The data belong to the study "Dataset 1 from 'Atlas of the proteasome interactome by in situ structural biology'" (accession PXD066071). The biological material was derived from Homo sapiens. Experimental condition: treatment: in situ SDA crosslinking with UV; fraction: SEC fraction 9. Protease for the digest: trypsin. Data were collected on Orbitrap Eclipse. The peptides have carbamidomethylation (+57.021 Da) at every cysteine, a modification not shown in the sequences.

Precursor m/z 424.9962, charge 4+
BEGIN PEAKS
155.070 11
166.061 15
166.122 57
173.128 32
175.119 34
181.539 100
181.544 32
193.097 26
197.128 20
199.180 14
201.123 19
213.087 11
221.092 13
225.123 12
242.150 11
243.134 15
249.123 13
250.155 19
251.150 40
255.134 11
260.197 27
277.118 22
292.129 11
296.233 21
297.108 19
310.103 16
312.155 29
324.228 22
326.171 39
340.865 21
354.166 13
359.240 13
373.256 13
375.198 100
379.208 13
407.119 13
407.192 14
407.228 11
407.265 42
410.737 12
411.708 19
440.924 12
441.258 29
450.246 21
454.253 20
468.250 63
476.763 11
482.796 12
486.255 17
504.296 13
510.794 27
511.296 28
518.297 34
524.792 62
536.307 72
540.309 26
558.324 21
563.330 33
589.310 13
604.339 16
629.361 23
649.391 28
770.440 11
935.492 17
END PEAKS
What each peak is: y4 = 536.307, b8^2+ = 468.250, b9^2+ = 524.792, y3 = 407.265, b2 = 251.150, y4-H2O = 518.297, b5 = 563.330, y5 = 649.391, y2 = 260.197, b4 = 450.246, int(LKED) = 486.255, b8 = 935.492, b3 = 379.208, b7^2+ = 410.737
Assignment: IHQALKEDILEFIK
Match probability: 0.99
Elemental formula: C79H129N19O22
Calculated mass: 1695.9560 Da
Precursor error: -0.2 ppm
Protein: Cullin-5 (CUL5, Q93034)
Protein's organism: Homo sapiens
Observed mass: 1695.956 Da
Order taken from the database: I1-H2, K6-E7, I13-K14